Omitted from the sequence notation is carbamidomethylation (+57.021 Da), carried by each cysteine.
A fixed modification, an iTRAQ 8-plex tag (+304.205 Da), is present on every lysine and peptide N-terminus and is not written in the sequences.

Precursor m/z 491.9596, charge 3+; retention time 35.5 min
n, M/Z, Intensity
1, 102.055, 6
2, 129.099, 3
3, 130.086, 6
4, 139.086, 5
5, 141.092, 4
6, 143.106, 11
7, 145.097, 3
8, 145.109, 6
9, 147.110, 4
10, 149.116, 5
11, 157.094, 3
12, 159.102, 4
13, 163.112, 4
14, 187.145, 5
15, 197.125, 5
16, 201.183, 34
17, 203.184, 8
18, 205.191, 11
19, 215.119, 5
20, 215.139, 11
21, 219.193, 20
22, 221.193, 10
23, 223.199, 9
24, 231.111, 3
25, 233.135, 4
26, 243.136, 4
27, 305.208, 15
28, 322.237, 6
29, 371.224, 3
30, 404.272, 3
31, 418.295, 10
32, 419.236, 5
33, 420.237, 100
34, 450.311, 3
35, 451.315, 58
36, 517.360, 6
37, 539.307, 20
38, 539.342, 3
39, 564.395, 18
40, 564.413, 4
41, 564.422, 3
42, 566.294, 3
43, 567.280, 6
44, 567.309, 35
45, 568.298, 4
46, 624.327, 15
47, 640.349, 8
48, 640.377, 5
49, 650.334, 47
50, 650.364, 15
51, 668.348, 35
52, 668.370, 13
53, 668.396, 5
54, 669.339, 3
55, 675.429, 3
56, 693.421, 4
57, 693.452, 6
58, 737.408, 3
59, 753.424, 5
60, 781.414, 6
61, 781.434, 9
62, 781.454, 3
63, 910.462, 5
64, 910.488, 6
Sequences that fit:
1. DFTLELK (prob. 0.99)
Monoisotopic mass: 1472.8700 Da | Error: -8.8 ppm | Precursor neutral mass: 1472.857 Da
Fragment assignments: 102.055 E immonium; 197.125 internal TL-H2O; 215.139 internal TL; 305.208 whole tag; 420.237 b1; 451.315 y1; 539.307 a2; 564.395 y2; 567.309 b2; 640.349 a3; 650.334 b3-H2O; 668.348 b3; 675.429 y3-H2O; 693.452 y3; 781.434 b4; 910.488 b5

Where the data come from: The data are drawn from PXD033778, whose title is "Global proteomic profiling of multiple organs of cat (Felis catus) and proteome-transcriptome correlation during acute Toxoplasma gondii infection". The sample derives from Felis catus. Recorded for this sample: time: 7 days post-infection. The protein sample was treated with trypsin for digestion. MS instrument: TripleTOF 5600.